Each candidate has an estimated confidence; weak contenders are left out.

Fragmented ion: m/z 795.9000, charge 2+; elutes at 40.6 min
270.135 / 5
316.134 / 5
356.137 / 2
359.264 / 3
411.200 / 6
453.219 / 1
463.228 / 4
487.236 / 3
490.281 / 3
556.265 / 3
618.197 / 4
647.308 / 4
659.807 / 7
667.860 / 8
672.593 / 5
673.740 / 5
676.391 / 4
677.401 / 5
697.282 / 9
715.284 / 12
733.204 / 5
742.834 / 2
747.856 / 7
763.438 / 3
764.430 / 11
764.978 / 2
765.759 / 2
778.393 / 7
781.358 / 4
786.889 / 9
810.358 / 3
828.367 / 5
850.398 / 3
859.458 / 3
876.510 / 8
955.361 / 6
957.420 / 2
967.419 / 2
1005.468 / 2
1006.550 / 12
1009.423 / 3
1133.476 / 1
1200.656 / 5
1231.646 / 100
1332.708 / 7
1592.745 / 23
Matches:
* (pyro)-QFTPEEISSMVLVK | 90%
Mods: cyclisation to pyroglutamate on the N-terminus | Monoisotopic mass: 1589.8011 Da | Precursor error: -9.8 ppm | Bond coverage: 7 of 13 | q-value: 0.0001 | From protein: Heat shock protein 70 (PDIGIT_LOCUS3499, A0A9W4XRU6) | Precursor neutral mass: 1589.785 Da
Peak annotations:
ion	m/z
y11	1231.646
b6	715.284
p-H2O^2	786.889
b6-H2O	697.282
y8	876.510
y12	1332.708
b7	828.367
y6	676.391
y3	359.264
b7-H2O	810.358
y7	763.438
b10	1133.476

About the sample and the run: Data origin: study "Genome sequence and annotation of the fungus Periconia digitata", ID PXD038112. The material is from Periconia digitata. Recorded for this sample: strain: Y3 (CNCM I-4278); material: mycelium. Protease used: trypsin. Analysis was carried out on timsTOF Pro.